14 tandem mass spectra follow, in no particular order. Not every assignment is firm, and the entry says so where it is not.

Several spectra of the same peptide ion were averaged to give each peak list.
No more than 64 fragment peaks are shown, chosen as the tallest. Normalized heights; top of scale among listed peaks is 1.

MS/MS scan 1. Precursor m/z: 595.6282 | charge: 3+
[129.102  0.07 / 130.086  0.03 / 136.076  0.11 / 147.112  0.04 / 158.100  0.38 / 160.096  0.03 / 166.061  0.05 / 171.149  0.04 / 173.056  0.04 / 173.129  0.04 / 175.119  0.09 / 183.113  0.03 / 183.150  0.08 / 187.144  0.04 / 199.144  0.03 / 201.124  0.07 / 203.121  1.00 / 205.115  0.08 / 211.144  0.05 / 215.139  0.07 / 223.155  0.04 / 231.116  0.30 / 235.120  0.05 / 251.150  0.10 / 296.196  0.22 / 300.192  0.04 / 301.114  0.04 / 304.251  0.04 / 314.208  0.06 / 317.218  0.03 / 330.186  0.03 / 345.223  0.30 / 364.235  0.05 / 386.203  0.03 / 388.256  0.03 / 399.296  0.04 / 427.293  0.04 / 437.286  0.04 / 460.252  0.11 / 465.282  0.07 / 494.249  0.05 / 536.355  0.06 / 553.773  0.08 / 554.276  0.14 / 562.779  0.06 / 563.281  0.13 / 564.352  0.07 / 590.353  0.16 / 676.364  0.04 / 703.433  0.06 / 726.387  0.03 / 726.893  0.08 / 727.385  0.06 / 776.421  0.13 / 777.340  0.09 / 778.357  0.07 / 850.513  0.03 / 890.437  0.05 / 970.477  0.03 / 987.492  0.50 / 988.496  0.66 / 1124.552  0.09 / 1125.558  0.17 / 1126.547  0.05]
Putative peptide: N(+0.98)GAGIEN(+0.98)YNFITTAGLK
Conf.: low
Alternatives: N(+0.98)GAGIENYN(+0.98)FITTAGLK (low)
Too few site-determining ions to place the modification firmly.
Peaks accounted for, assuming the first:
  590.353 y6
  136.076 Y immonium
  129.102 y1-H2O
  703.433 y7
  300.192 y3-NH3
  173.056 b2
  147.112 y1
  301.114 b4
  388.256 y4
  317.218 y3
  850.513 y8
  130.086 y1-NH3

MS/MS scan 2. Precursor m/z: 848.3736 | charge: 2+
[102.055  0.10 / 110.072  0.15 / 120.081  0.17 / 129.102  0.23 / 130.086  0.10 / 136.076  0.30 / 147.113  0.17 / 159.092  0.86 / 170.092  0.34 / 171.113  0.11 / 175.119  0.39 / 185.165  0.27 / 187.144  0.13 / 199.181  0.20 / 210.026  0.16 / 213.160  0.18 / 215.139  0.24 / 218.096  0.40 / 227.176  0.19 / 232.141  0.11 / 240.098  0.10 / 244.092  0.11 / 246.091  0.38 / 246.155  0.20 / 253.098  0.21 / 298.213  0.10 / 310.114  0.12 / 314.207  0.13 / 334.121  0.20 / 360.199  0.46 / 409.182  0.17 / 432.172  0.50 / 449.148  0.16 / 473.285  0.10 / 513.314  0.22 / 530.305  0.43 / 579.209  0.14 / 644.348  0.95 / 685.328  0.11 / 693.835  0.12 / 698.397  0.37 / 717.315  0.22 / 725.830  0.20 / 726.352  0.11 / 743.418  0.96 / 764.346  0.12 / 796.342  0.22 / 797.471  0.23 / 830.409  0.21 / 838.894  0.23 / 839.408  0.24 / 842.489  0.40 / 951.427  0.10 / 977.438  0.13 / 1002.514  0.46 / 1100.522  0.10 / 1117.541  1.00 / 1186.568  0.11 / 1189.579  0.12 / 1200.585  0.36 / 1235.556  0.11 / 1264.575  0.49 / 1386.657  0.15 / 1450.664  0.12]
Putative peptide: NMWM(+15.99)DC(+57.02)VVNGINAR
Conf.: high
Peaks accounted for:
  1117.541 y10
  743.418 y7
  644.348 y6
  159.092 W immonium
  432.172 b3
  1264.575 y11
  1002.514 y9
  360.199 y3
  530.305 y5
  842.489 y8
  218.096 a2
  175.119 y1
  246.091 b2
  1200.585 y11-CH4SO
  717.315 y12-NH3 2+
  246.155 y2
  725.830 y12 2+
  334.121 int WM(+15.99)
  449.148 int WM(+15.99)D
  1386.657 y12-CH4SO
  579.209 b4
  693.835 y12-CH4SO 2+
  1450.664 y12
  171.113 int GI
  473.285 y4
  1100.522 y10-NH3

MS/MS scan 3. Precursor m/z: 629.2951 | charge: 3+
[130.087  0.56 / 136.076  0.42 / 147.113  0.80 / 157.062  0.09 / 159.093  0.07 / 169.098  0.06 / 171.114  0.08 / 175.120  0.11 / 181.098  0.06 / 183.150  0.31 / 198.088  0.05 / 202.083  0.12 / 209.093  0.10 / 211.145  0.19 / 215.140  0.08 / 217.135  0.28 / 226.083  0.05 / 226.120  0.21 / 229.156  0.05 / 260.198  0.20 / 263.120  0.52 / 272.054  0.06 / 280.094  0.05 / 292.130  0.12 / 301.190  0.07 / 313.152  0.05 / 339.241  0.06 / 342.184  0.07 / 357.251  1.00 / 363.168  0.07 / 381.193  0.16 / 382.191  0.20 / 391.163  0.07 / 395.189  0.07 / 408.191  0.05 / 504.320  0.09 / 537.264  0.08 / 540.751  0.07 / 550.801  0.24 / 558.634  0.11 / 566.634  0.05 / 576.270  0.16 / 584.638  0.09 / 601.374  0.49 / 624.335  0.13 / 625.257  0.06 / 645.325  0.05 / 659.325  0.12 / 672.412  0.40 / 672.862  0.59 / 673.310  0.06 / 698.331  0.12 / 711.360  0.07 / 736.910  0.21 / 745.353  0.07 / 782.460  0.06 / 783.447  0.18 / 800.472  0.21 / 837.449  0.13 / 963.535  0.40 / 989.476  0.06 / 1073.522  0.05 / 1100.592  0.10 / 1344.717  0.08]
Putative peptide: MS(+79.97)N(+0.98)KPFHYQAPFPLK
Conf.: high
Peaks accounted for:
  357.251 y3
  147.113 y1
  672.862 y11 2+
  130.087 y1-NH3
  601.374 y5
  136.076 Y immonium
  963.535 y8
  672.412 y6
  183.150 int PL-CO
  550.801 y9 2+
  736.910 y12 2+
  800.472 y7
  260.198 y2
  382.191 int PFH
  211.145 int PL
  783.447 y7-NH3
  624.335 y10 2+
  292.130 int YQ
  1100.592 y9
  504.320 y4
  1344.717 y11
  342.184 int PFP
  363.168 int YQA
  301.190 y5 2+
  339.241 y3-H2O
  169.098 int AP
  673.310 int PFHYQ

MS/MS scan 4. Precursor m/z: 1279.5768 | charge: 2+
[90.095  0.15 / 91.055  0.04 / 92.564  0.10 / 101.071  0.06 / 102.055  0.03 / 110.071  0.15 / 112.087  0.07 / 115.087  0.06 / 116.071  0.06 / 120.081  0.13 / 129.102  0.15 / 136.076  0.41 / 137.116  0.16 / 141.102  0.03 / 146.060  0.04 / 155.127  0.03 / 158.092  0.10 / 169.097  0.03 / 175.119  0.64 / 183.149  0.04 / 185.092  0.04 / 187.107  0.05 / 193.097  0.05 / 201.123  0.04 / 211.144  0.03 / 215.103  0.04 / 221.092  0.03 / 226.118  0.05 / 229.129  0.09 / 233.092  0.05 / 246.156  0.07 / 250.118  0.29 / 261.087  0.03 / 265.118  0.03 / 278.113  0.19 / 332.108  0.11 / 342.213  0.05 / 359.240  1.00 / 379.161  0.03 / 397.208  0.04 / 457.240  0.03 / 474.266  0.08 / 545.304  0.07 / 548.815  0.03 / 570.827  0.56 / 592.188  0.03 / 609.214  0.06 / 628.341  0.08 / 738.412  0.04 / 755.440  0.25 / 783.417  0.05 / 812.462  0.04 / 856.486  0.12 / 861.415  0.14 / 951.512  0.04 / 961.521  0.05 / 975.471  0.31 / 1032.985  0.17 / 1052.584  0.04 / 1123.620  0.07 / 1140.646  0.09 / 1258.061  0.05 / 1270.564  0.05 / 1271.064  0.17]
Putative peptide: NYTDDVEFSCEDAGRTPIADLAR
Conf.: high
Peaks accounted for:
  359.240 y3
  175.119 y1
  570.827 y11 2+
  136.076 Y immonium
  975.471 y18 2+
  250.118 a2
  755.440 y7
  278.113 b2
  1271.064 parent-NH3 2+
  1032.985 y19 2+
  861.415 y16 2+
  120.081 F immonium
  856.486 y8
  332.108 int TDD
  158.092 y1-NH3
  229.129 y2-NH3
  1140.646 y11
  628.341 y12 2+
  474.266 y4
  112.087 R-NH3 immonium
  246.156 y2
  545.304 y5
  1123.620 y11-NH3
  609.214 b5
  187.107 int DV-CO
  1270.564 parent-H2O 2+
  342.213 y3-NH3
  183.149 int PI-CO
  738.412 y7-NH3
  1052.584 y10-NH3
  397.208 int PIAD
  215.103 int DV
  379.161 b3
  592.188 b5-NH3
  211.144 int PI
  261.087 b2-NH3
  265.118 int YT
  457.240 y4-NH3
  102.055 E immonium

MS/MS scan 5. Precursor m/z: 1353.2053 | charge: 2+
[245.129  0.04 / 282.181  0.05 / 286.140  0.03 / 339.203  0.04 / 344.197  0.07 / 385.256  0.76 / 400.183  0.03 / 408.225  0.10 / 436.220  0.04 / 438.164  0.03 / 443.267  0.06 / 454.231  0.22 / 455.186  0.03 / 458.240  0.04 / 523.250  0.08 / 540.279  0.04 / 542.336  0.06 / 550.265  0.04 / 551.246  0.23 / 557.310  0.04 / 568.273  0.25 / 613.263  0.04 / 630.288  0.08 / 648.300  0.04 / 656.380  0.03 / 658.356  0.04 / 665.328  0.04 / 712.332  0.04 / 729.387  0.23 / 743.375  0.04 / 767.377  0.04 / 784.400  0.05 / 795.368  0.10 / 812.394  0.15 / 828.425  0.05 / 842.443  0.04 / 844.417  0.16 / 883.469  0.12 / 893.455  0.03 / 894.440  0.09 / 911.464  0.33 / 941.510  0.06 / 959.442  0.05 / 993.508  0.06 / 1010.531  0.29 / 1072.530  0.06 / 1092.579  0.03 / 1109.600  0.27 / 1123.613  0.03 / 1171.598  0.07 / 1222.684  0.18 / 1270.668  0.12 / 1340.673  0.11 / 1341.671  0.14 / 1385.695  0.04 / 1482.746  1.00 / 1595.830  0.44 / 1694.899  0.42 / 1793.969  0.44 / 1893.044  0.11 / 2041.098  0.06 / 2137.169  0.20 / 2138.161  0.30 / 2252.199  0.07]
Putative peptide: PAIGDN(+0.98)PFVVVLPDVVIDDASADPLR
Conf.: high
Peaks accounted for:
  1482.746 y14
  385.256 y3
  1595.830 y15
  1793.969 y17
  1694.899 y16
  2138.161 y20 isotope
  729.387 y7
  551.246 b6-H2O
  454.231 b5
  2137.169 y20
  844.417 y8
  1270.668 y12
  1893.044 y18
  795.368 b8-H2O
  894.440 b9-H2O
  344.197 int PFV
  1171.598 y11
  2252.199 y21
  443.267 int PFVV
  542.336 int PFVVV
  993.508 b10-H2O
  1072.530 y10
  282.181 b3
  959.442 y9
  1385.695 y13
  648.300 b7-H2O
  436.220 b5-H2O
  658.356 y6
  339.203 b4
  245.129 int PF
  286.140 int IGD
  1092.579 b11-H2O

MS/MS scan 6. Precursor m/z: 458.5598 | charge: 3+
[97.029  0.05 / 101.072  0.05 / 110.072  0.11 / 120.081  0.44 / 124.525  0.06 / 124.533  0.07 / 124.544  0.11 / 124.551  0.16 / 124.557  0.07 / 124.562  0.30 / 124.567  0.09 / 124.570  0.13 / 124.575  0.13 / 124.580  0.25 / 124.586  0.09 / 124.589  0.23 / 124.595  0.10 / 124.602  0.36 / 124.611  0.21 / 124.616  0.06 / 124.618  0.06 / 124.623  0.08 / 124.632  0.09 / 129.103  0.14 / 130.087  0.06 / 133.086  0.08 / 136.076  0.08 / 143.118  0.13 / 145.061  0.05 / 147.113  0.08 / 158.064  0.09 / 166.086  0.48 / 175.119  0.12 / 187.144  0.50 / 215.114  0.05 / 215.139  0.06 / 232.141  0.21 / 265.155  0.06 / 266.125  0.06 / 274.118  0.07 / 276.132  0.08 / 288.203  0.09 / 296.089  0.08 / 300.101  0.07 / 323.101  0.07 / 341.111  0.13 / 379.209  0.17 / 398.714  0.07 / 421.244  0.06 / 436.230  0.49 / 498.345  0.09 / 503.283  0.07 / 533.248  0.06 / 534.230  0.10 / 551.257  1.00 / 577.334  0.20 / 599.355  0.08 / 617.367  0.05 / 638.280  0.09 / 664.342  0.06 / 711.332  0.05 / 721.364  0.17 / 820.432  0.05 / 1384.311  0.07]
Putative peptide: MT(+79.97)IKVGIN(+0.98)GFGR
Conf.: high
Peaks accounted for:
  551.257 y5
  436.230 y4
  120.081 F immonium
  232.141 y2
  379.209 y3
  721.364 y7
  175.119 y1
  534.230 y5-NH3
  276.132 y5 2+
  664.342 y6
  215.114 y2-NH3
  820.432 y8

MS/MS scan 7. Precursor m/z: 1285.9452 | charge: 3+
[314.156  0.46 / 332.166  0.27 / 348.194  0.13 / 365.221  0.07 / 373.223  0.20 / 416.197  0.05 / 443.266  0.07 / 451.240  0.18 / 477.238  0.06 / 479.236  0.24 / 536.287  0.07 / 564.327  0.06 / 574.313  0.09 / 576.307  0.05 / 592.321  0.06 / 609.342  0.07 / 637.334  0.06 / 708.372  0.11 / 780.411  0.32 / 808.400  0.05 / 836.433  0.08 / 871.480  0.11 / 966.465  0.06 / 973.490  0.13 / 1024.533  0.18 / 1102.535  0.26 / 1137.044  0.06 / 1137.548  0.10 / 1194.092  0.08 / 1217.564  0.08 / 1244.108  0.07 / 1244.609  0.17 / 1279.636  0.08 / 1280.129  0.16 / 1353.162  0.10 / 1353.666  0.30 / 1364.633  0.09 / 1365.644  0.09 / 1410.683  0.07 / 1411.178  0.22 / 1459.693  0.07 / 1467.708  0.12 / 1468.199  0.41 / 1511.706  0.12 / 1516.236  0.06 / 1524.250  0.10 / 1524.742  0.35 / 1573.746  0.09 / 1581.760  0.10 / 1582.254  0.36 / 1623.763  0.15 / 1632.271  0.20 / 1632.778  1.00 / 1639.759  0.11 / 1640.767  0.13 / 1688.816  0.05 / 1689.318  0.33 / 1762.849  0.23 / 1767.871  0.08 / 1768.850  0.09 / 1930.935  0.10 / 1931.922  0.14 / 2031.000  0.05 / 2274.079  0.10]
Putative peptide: MTVFITDLNDFATIN(+0.98)EVYKQFFDEHQATYPTR
Conf.: fairly high
Alternatives: MTVFITDLN(+0.98)DFATINEVYKQFFDEHQATYPTR (very low)
Too few site-determining ions to place the modification firmly.
Peaks accounted for, assuming the first:
  1632.778 y27 2+
  314.156 b3-H2O
  1468.199 y24 2+
  1582.254 y26 2+
  1524.742 y25 2+
  1689.318 y28 2+
  780.411 a7
  1353.666 y22 2+
  332.166 b3
  1102.535 y9
  479.236 b4
  1762.849 y29 2+
  1411.178 y23 2+
  373.223 y3
  451.240 a4
  1244.609 y20 2+
  1280.129 y21 2+
  1623.763 y27-H2O 2+
  1931.922 y15 isotope
  348.194 int TVF
  973.490 y8
  1640.767 y13 isotope
  1511.706 y12
  1639.759 y13
  708.372 y6
  1137.548 y18 2+
  1930.935 y15
  2274.079 y18
  1365.644 y11 isotope
  1768.850 y14 isotope
  1364.633 y11
  1573.746 y26-NH3 2+
  574.313 b5-H2O
  1217.564 y10
  1767.871 y14
  836.433 y7
  1194.092 y19 2+
  536.287 y4
  1459.693 y24-NH3 2+
  564.327 a5
  477.238 int FITD
  637.334 y5
  592.321 b5
  1516.236 y25-NH3 2+
  808.400 b7

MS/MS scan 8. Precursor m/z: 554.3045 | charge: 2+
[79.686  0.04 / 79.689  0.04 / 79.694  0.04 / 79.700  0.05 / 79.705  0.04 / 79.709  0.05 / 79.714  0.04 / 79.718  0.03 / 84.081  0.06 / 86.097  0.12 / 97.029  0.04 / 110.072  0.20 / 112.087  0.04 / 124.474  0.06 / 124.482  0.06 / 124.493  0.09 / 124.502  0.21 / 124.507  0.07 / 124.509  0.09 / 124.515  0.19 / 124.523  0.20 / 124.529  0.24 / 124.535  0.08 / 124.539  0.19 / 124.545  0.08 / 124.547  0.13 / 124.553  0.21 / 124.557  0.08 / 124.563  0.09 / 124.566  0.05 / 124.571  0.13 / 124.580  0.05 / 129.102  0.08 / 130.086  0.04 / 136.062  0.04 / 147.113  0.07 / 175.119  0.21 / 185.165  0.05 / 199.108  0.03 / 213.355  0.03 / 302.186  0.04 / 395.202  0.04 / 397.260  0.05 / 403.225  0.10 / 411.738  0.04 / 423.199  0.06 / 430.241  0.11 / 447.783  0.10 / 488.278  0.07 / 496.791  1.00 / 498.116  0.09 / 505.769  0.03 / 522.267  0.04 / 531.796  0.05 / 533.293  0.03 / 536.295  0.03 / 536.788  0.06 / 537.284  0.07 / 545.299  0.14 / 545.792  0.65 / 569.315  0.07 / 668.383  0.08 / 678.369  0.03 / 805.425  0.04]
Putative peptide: N(+0.98)GLHVRPASR
Conf.: high
Peaks accounted for:
  496.791 y9 2+
  545.792 parent-NH3 2+
  175.119 y1
  110.072 H immonium
  545.299 parent-H2O 2+
  86.097 L/I immonium
  430.241 y4
  403.225 y7-NH3 2+
  668.383 y6-NH3
  569.315 y5-NH3
  488.278 y9-NH3 2+
  423.199 b4
  112.087 R-NH3 immonium
  522.267 b5
  395.202 a4
  411.738 y7 2+
  678.369 b6

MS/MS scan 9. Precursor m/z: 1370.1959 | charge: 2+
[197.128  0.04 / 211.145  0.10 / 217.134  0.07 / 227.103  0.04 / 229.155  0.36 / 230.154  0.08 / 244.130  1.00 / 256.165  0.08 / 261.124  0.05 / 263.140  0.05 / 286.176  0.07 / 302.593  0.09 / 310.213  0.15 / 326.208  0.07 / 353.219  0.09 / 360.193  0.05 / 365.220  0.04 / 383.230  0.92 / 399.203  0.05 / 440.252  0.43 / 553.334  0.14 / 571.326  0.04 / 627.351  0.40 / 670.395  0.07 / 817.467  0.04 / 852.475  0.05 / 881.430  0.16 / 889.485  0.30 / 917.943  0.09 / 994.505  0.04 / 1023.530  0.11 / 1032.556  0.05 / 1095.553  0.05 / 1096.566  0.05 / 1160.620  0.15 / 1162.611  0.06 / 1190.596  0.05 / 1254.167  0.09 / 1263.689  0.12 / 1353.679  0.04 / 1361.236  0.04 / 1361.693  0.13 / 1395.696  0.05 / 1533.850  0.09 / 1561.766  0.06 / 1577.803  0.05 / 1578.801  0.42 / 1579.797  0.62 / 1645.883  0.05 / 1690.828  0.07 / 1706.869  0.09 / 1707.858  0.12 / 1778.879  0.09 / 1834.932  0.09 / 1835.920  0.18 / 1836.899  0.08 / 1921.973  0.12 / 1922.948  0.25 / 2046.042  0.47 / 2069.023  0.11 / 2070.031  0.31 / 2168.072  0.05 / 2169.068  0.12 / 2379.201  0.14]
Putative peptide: MTKPIVFSGAQPSGELTIGN(+0.98)YMGALR
Conf.: fairly high
Peaks accounted for:
  1579.797 y15
  440.252 b4-H2O
  2070.031 y20
  1922.948 y19
  1835.920 y18
  881.430 y17-NH3 2+
  1160.620 b11
  310.213 int PIV
  2379.201 y23
  553.334 b5-H2O
  1361.693 parent-NH3 2+
  2169.068 y21
  1707.858 y16
  1778.879 y17
  1254.167 y24 2+
  1836.899 y18 isotope
  670.395 b6
  1690.828 y16-NH3
  1162.611 b22 2+
  1561.766 y15-H2O
  1096.566 y10
  1395.696 y13
  1032.556 b10
  817.467 b7
  1361.236 parent-H2O 2+
  571.326 b5

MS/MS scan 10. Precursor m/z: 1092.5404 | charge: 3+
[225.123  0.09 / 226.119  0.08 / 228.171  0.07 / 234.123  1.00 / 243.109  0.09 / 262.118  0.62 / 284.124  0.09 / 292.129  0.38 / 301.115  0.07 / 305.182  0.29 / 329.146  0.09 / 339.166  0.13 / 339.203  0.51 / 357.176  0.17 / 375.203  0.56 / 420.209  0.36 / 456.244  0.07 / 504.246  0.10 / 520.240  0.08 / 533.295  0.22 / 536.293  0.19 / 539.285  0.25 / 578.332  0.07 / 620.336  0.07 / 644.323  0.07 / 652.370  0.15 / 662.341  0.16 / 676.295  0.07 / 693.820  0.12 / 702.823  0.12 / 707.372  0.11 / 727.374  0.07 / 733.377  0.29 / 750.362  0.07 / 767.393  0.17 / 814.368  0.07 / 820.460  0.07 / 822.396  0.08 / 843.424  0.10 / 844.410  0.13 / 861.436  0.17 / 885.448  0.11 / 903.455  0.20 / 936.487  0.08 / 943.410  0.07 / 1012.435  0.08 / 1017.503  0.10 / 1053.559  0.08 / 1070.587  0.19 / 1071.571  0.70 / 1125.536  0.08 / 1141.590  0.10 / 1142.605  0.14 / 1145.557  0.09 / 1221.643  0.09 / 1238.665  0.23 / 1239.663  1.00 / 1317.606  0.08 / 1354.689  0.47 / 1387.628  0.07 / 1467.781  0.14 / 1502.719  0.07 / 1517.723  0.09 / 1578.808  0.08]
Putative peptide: NFIEGDKVNQGDSLYQIDPAPLQAELN(+0.98)SAK
Conf.: high
Peaks accounted for:
  234.123 a2
  1239.663 y12
  1071.571 y10
  262.118 b2
  375.203 b3
  339.203 int PLQ
  1354.689 y13
  292.129 int YQ
  420.209 y4
  305.182 y3
  733.377 y7
  539.285 int PLQAE
  533.295 y5
  903.455 b8
  536.293 y10 2+
  861.436 y8
  357.176 int QID
  662.341 y6
  652.370 int PLQAEL
  1467.781 y14
  1142.605 y11
  844.410 y8-NH3
  693.820 b13-H2O 2+
  702.823 b13 2+
  885.448 b8-H2O
  1017.503 b9
  504.246 b4
  843.424 y8-H2O
  1517.723 b14
  284.124 int DPA
  1145.557 b10
  329.146 int QAE
  243.109 int NQ
  1221.643 y12-H2O
  520.240 int YQID
  1053.559 y10-H2O
  1317.606 b12
  936.487 y17 2+
  1578.808 y15-NH3
  750.362 b14-H2O 2+
  620.336 y12 2+
  1387.628 b13-NH3
  676.295 b6
  228.171 int KV
  578.332 int PAPLQA
  644.323 y6-H2O
  301.115 int QGD

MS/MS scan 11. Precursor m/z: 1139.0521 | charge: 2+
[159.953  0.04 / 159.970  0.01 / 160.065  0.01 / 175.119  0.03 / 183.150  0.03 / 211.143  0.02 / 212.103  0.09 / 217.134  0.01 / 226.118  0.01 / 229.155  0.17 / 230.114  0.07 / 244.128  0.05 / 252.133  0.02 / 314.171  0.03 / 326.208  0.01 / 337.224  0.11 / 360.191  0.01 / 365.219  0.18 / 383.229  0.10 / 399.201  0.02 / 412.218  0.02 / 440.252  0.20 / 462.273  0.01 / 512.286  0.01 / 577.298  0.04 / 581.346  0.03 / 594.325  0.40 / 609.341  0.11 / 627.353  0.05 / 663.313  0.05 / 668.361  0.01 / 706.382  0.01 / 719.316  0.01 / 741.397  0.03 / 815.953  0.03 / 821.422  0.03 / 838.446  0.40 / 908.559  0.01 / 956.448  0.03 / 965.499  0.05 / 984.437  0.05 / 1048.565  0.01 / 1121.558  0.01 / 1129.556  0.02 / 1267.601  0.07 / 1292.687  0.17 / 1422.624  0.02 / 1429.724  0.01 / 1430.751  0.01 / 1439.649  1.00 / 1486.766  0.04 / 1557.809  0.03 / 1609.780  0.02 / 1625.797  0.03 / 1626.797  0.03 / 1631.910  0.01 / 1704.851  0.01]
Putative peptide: MTN(+0.98)PQFAGHPFGTTVTAETLR
Conf.: fairly high
Peaks accounted for:
  1292.687 y12
  965.499 y18 2+
  1486.766 y14
  175.119 y1
  1557.809 y15
  1048.565 y10

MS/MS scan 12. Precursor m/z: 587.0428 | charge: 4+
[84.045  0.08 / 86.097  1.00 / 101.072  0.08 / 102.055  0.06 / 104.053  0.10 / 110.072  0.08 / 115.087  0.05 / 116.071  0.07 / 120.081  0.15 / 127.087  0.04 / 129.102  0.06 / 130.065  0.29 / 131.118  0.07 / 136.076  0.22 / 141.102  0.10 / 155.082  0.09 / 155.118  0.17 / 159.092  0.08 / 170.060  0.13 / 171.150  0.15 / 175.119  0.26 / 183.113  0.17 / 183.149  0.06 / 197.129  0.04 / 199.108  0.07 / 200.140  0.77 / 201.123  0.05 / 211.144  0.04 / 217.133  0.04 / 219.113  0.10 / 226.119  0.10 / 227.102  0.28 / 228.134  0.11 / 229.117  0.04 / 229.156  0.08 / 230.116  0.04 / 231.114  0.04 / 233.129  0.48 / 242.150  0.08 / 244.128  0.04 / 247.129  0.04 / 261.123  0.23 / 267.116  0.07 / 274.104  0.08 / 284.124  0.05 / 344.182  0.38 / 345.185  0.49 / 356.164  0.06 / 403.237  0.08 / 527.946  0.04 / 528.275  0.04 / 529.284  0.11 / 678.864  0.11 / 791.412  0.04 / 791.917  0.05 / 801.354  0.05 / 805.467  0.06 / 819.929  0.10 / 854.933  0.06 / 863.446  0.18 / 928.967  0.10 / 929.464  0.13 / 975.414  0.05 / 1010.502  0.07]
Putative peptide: N(+0.98)IPYMSGPQWLHDFVLRDR
Conf.: high
Peaks accounted for:
  86.097 L/I immonium
  175.119 y1
  136.076 Y immonium
  863.446 y14 2+
  120.081 F immonium
  929.464 y15 2+ isotope
  678.864 y10 2+
  529.284 y8 2+
  819.929 y13 2+
  104.053 M immonium
  928.967 y15 2+
  84.045 Q-NH3 immonium
  159.092 W immonium
  110.072 H immonium
  403.237 y6 2+
  101.072 Q immonium
  1010.502 y16 2+
  805.467 y6
  854.933 y14-NH3 2+
  201.123 a2
  791.917 y12 2+ isotope
  229.117 b2
  528.275 y12 3+ isotope
  527.946 y12 3+
  791.412 y12 2+

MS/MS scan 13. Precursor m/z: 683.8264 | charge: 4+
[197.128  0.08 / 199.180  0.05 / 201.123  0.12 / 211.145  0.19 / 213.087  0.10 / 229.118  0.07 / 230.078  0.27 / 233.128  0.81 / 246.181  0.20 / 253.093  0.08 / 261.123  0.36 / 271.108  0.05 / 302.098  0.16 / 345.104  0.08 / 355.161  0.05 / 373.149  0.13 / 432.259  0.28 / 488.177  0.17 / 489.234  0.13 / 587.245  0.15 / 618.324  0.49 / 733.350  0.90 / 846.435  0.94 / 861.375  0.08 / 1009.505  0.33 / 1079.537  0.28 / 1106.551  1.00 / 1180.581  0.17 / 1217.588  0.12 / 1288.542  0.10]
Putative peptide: N(+0.98)NDTVHDFTKDPIQPYIDGEWVK
Conf.: low
Alternatives: NN(+0.98)DTVHDFTKDPIQPYIDGEWVK (low)
Too few site-determining ions to place the modification firmly.
Peaks accounted for, assuming the first:
  1106.551 y9
  846.435 y7
  733.350 y6
  233.128 int PY-CO
  618.324 y5
  261.123 int PY
  1009.505 y8
  432.259 y3
  230.078 b2
  246.181 y2
  211.145 int PI
  488.177 int DGEW
  302.098 int DGE
  489.234 int PYID
  373.149 int GEW
  1217.588 y10-NH3
  201.123 int TV
  1288.542 b11
  213.087 int DP
  253.093 int HD
  345.104 b3
  229.118 int ID

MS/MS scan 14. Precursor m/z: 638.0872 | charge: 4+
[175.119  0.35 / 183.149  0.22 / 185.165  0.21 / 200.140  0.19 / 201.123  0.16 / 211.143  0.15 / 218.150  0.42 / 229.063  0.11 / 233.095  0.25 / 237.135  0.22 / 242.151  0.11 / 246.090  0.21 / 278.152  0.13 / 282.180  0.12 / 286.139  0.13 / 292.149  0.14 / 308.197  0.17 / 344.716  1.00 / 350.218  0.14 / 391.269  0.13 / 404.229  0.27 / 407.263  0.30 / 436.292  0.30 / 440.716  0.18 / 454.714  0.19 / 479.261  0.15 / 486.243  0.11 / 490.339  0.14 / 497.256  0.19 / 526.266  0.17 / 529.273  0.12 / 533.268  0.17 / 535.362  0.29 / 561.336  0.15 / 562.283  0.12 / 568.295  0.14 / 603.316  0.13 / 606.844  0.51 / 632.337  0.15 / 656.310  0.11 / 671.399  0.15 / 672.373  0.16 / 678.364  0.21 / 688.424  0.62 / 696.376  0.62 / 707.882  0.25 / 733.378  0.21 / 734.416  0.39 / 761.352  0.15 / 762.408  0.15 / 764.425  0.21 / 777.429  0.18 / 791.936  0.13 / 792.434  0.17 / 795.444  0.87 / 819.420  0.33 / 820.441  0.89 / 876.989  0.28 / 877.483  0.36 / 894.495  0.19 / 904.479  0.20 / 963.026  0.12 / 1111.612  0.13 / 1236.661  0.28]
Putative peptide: MN(+0.98)LQHHFLIAMPALQDPIFRR
Conf.: fairly high
Peaks accounted for:
  344.716 y5 2+
  688.424 y5
  606.844 y10 2+
  175.119 y1
  707.882 y12 2+
  764.425 y13 2+
  894.495 y15 2+
  672.373 y11 2+
  671.399 y5-NH3
  568.295 b9 2+
  282.180 int PAL
  963.026 y16 2+
  229.063 b2-H2O

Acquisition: Sample source (organism): Escherichia coli. Fragmentation used: HCD.